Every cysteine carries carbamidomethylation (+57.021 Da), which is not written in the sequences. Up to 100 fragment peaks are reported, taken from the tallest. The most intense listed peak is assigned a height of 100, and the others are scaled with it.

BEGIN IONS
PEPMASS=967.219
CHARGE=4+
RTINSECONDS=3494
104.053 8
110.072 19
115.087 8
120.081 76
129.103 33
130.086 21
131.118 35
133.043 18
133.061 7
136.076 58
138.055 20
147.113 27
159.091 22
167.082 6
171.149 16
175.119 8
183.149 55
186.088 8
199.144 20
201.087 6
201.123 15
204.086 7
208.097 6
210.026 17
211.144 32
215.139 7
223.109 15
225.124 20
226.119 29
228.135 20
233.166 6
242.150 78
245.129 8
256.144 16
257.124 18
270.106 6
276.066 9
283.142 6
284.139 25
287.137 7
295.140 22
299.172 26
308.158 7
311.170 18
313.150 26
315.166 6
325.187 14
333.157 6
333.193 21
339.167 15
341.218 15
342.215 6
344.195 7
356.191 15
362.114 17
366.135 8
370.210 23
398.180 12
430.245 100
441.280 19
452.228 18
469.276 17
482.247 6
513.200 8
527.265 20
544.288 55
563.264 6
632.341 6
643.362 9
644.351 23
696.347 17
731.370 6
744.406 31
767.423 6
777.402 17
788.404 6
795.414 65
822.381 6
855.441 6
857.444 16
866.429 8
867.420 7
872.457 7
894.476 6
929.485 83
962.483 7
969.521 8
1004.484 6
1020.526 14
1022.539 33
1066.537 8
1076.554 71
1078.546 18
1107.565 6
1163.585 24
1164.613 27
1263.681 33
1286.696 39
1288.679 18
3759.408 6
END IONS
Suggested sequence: LQGAVPFVHTNVPQSMFSYDCSNPLFGQTVNPWK
Estimated confidence: 99%
Alternatives: none
Mods: only the fixed ones; Formula: C176H257N45O50S2; Theoretical neutral mass: 3864.8392 Da; Explained intensity: 72%; Source protein: Fatty-acid amide hydrolase 1 (FAAH, O00519); Residues: 176-209; Species: Homo sapiens; Observed mass: 3864.847 Da
Peak labels: 104.053 Imm-M; 110.072 Imm-H; 120.081 Imm-F; 129.103 y1-18; 130.086 y1-17; 133.043 Imm-C(cam); 136.076 Imm-Y; 147.113 y1; 159.091 Imm-W; 183.149 int(PL-28); 186.088 int(QG); 201.123 int(TV); 211.144 int(PL); 225.124 b2-17; 226.119 int(PQ); 228.135 int(GAV); 242.150 b2; 245.129 int(PF); 256.144 int(PW-28); 257.124 int(QGA); 276.066 int(DC); 284.139 int(PW); 287.137 int(GQT); 295.140 int(PQS-18); 299.172 b3; 311.170 int(NVP); 313.150 int(PQS); 315.166 int(TNV); 325.187 int(VPQ); 333.157 int(FGQ); 333.193 y2; 342.215 a4; 344.195 int(VPF); 356.191 int(QGAV); 362.114 int(CSN); 370.210 b4; 398.180 int(NPW); 430.245 y3; 441.280 a5; 452.228 int(VHTN); 469.276 b5; 513.200 int(FSYD); 527.265 y4-17; 544.288 y4; 632.341 b12(2+); 643.362 y5; 696.347 int(PFVHTN); 744.406 y6; 855.441 y7-17; 872.457 y7; 929.485 y8; 962.483 b18-17(2+); 1076.554 y9; 1164.613 b11; 1263.681 b12; 1286.696 y11

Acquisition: Source organism: Homo sapiens. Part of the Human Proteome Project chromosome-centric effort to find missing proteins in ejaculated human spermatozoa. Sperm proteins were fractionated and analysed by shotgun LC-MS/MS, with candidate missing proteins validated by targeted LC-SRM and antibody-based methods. Digestion was done with trypsin. Spectra were acquired by HCD fragmentation.